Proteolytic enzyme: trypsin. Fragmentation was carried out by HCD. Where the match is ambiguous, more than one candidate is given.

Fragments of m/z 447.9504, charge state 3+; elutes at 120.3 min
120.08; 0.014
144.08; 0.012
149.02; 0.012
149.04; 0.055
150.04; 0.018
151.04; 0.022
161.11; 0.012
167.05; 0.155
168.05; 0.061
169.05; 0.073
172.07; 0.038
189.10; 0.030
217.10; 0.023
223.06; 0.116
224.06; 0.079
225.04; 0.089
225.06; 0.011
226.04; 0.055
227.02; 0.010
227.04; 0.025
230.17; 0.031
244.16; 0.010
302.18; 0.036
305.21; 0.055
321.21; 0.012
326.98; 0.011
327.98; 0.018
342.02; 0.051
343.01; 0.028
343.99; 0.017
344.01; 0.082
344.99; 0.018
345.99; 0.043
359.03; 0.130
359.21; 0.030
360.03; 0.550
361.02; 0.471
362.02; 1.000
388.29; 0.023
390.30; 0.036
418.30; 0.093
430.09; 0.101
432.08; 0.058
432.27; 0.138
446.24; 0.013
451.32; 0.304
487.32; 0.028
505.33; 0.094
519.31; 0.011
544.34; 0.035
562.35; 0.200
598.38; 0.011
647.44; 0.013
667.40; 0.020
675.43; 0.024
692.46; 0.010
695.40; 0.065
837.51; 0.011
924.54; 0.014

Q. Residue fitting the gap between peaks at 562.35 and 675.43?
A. That is a gap of 113.08, so it matches leucine or isoleucine (L/I) (residue mass 113.08).

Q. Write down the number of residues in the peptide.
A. A total of 7 residues.

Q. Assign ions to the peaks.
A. 451.32 (y1 +K[TMTpro]); 598.38 (y2 +F); 667.40 (y3 +S[Dehydrated]); 837.51 (y5 +GL); 924.54 (y6 +S); 418.30 (b1 +[TMTpro]-L); 505.33 (b2 +S); 562.35 (b3 +G); 675.43 (b4 +L); 487.32 (b2-18); 544.34 (b3-18); 390.30 (a1); 647.44 (a4); 120.08 (immonium F); 305.21 (tag ion)

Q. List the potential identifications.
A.
#1 [TMTpro]-LSGLS[Dehydrated]FK[TMTpro] [high]

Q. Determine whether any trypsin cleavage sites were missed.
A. None.

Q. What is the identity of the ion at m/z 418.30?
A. You are looking at b1 at m/z 418.30, which corresponds to the first residue (L), charge 1+.